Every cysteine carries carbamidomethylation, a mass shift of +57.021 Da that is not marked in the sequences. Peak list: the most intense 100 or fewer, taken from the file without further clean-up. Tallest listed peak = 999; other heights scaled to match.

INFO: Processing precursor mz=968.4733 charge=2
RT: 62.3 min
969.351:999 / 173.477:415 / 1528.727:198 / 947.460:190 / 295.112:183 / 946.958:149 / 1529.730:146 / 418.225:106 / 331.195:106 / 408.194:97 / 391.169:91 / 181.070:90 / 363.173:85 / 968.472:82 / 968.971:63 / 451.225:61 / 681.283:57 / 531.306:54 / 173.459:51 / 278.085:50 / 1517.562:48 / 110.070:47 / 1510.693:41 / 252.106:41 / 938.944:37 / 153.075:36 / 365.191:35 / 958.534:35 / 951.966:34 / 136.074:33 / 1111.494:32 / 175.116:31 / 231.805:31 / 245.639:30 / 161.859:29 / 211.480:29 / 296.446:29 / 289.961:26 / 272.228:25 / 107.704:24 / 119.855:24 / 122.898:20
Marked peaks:
  331.20 y(3) +PSK
  418.23 y(4) +S
  531.31 y(5) +I
  1528.73 y(15)
  181.07 b(1) +(+43.01)-H
  295.11 b(2) +N
  408.19 b(3) +L
  278.09 b(2)-17
  391.17 b(3)-17
  153.08 a(1)
  110.07 immonium H
  1529.73 y(15) M+1
Interpretation: (+43.01)-HNLPDDNEAGSLVISPSK
Probability: 0.40
Next best: something unlisted (prob. 0.60)
Observed mass: 1934.932 Da

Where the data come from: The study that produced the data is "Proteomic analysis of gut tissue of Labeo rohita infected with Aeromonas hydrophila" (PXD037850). The sample was sourced from Labeo rohita. Sample conditions: material: intestine tissue; treatment: vehicle (PBS injection); time: 48 hours post infection. Digested with trypsin. Fragmentation: HCD; instrument: Orbitrap Fusion.